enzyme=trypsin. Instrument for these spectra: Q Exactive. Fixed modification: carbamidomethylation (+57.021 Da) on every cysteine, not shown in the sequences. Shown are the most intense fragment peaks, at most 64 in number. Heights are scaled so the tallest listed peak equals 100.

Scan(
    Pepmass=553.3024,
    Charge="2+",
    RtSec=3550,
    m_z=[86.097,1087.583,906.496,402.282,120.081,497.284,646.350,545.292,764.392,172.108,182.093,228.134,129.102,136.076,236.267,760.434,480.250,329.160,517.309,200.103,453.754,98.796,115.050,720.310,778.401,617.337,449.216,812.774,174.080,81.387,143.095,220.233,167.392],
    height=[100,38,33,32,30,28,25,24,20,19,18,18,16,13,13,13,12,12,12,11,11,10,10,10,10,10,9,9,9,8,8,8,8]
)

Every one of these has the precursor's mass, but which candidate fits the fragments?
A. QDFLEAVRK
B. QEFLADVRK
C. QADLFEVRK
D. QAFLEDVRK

Result: D, QAFLEDVRK.

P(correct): 0.99
Fragment ions:
402.282 → y3+
517.309 → y4+
646.350 → y5+
906.496 → y7+
453.754 → y7++
200.103 → b2+
480.250 → b8++
129.102 → y1-H2O+
182.093 → b2-H2O+
329.160 → b3-H2O+
172.108 → a2+
86.097 → immonium L/I
120.081 → immonium F